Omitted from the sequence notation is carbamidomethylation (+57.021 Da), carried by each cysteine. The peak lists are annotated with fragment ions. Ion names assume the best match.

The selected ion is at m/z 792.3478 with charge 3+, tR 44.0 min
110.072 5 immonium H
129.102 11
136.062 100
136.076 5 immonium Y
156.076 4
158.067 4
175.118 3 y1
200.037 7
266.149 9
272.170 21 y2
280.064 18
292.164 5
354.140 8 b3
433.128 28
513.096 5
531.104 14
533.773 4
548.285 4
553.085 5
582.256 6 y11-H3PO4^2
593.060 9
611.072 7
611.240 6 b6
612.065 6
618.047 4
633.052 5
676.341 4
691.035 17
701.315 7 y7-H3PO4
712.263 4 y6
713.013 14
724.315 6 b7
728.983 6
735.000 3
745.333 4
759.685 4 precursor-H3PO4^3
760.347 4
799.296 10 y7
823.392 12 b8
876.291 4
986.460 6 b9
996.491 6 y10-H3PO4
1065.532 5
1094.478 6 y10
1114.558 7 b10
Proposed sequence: TDHGAEIVYKS[+79.9663]PVVSGDTS[+79.9663]PR (fairly confident); or TDHGAEIVYKS[+79.9663]PVVSGDT[+79.9663]SPR (doubtful)
The fragments leave the site open.
Mods: phosphorylation on S11 and phosphorylation on S19
Monoisotopic mass: 2374.0243 Da
Precursor mass error: -1.2 ppm
Backbone bonds with an ion: 11 of 20
From protein: Microtubule-associated protein tau (MAPT, P10636)
Location: 703-723
Observed mass: 2374.022 Da
Residues whose order the peaks leave open: T1-H3, G4-E6, P12-V14, G16-S19

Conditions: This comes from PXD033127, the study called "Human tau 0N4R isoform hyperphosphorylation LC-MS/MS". Organism of origin: Homo sapiens. Sample details: material: recombinant tau 0N4R protein; genotype: wild type tau; treatment: PKA then SAPK4 phosphorylation. The peptides come from proteins digested with trypsin. The measurements were made on Q Exactive.